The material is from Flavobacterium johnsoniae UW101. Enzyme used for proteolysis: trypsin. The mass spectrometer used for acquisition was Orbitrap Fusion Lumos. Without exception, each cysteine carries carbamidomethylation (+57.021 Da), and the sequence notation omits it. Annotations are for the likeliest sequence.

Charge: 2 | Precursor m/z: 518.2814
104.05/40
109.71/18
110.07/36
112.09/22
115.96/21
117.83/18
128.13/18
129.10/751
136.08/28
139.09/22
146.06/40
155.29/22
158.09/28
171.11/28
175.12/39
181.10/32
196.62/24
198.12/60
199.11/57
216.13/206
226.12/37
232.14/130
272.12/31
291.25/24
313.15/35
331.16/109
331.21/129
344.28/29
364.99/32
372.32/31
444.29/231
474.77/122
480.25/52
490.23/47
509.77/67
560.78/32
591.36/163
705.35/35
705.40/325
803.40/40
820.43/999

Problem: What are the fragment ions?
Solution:
| m/z | ion |
|---|---|
| 175.12 | y1+ +R |
| 232.14 | y2+ +G |
| 331.21 | y3+ +V |
| 444.29 | y4+ +L |
| 591.36 | y5+ +F |
| 705.40 | y6+ +N |
| 820.43 | y7+ +D |
| 474.77 | y8++ +K |
| 216.13 | b2+ +SK |
| 331.16 | b3+ +D |
| 158.09 | y1-NH3+ |
| 803.40 | y7-NH3+ |
| 198.12 | b2-H2O+ |
| 199.11 | b2-NH3+ |
| 313.15 | b3-H2O+ |
| 509.77 | precursor-NH3++ |
| 490.23 | int. DNFL |
| 112.09 | imm. R-NH3 |

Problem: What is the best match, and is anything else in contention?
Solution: SKDNFLVGR (prob. 99%)

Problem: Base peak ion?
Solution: The peak at m/z 820.43 comes from y7+, that is, the last 7 residues (DNFLVGR), charge 1+.